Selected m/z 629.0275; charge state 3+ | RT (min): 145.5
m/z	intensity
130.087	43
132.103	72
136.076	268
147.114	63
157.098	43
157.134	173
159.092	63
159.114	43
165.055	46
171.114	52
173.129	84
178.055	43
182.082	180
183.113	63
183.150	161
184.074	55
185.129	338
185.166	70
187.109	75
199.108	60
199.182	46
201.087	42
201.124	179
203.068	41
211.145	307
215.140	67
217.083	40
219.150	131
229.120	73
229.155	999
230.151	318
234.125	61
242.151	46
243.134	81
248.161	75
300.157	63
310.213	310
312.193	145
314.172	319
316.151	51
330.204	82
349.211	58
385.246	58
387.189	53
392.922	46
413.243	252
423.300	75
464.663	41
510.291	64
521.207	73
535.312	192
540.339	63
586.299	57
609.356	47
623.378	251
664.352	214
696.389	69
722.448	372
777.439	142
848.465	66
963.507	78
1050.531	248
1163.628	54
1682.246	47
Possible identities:
#1 IAEVPLVISDAIESVTKT [99%]
Monoisotopic mass: 1884.0456 Da
Explained intensity: 47%
Bond coverage: 14 of 17
Protein's organism: Nematostella vectensis
Annotation:
157.134,a2
185.129,b2
230.151,y2-H2O
248.161,y2
300.157,internal AEV
310.213,internal VPL
314.172,b3
316.151,internal ISD
349.211,y3
385.246,a4
387.189,internal ISDA
413.243,b4
423.300,internal PLVI
510.291,b5
535.312,y5
623.378,b6
664.352,y6
722.448,b7
777.439,y7
848.465,y8
963.507,y9
1050.531,y10
1163.628,y11

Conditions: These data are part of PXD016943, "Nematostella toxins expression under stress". The sample was taken from Nematostella vectensis. Sample details: material: whole polyps (3 females pooled); strain: North Carolina population; treatment: control (20 °C, normal conditions). The proteins were cleaved with trypsin. Instrument and fragmentation method: Q Exactive, HCD.